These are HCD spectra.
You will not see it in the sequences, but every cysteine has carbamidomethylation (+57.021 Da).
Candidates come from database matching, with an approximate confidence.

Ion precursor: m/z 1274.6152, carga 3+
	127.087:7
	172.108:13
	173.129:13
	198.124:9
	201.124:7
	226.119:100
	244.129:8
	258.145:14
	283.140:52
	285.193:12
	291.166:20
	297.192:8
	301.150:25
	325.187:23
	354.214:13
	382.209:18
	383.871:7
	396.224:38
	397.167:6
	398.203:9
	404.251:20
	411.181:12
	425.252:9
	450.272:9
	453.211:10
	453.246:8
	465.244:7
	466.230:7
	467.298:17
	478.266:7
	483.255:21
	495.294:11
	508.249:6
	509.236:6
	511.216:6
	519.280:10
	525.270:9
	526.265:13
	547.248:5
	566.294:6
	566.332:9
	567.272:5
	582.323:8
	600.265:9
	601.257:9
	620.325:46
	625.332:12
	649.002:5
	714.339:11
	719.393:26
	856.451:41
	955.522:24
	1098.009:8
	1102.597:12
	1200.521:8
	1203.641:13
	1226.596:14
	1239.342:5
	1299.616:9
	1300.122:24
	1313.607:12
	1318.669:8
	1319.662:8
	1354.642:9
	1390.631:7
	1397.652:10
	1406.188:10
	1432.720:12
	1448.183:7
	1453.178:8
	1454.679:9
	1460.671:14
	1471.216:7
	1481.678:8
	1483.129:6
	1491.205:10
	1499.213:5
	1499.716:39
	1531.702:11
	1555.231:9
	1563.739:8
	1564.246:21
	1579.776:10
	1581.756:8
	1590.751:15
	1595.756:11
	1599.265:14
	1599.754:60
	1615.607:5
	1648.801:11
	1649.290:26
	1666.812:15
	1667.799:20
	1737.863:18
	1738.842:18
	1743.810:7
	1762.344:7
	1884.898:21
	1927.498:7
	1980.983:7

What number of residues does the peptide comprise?
35 residues.

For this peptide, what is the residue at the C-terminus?
K, lysine.

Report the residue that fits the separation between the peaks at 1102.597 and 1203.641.
The spacing comes out at 101.044. That corresponds to threonine (T), residue mass 101.048.

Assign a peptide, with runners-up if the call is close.
(carb)-SLGPQVAEGENVFGVCHIFASFNDTFVHVTDLSGK 99%

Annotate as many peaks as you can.
291.166 -> y3+ | 404.251 -> y4+ | 519.280 -> y5+ | 620.325 -> y6+ | 719.393 -> y7+ | 856.451 -> y8+ | 955.522 -> y9+ | 478.266 -> y9++ | 1102.597 -> y10+ | 1203.641 -> y11+ | 1318.669 -> y12+ | 1432.720 -> y13+ | 1579.776 -> y14+ | 1666.812 -> y15+ | 1737.863 -> y16+ | 1884.898 -> y17+ | 1299.616 -> y23++ | 1406.188 -> y25++ | 1499.213 -> y27++ | 1563.739 -> y28++ | 1599.265 -> y29++ | 1648.801 -> y30++ | 244.129 -> b2+ | 301.150 -> b3+ | 398.203 -> b4+ | 526.265 -> b5+ | 625.332 -> b6+ | 1980.983 -> y18-NH3+ | 1397.652 -> y25-NH3++ | 1555.231 -> y28-NH3++ | 1590.751 -> y29-NH3++ | 226.119 -> b2-H2O+ | 283.140 -> b3-H2O+ | 508.249 -> b5-H2O+ | 509.236 -> b5-NH3+ | 1354.642 -> b13-NH3+ | 173.129 -> VT-CO internal | 201.124 -> VT internal | 258.145 -> LSG internal | 325.187 -> PQV internal | 382.209 -> GPQV internal | 396.224 -> LGPQ internal | 397.167 -> VCH internal | 411.181 -> CHI internal | 453.211 -> FASF internal | 525.270 -> PQVAE internal | 1300.122 -> y23++ 13C | 1319.662 -> y12+ 13C | 1564.246 -> y28++ 13C | 1649.290 -> y30++ 13C

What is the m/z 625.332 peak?
m/z 625.332 corresponds to b6+, i.e. the first 6 residues (SLGPQV), charge 1+.

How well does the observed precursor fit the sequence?
Using the theoretical m/z of 1274.6125, one obtains an error of +2.2 ppm.

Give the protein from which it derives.
Small ribosomal subunit protein uS11 (RPS14, P62263), residues 16 to 50.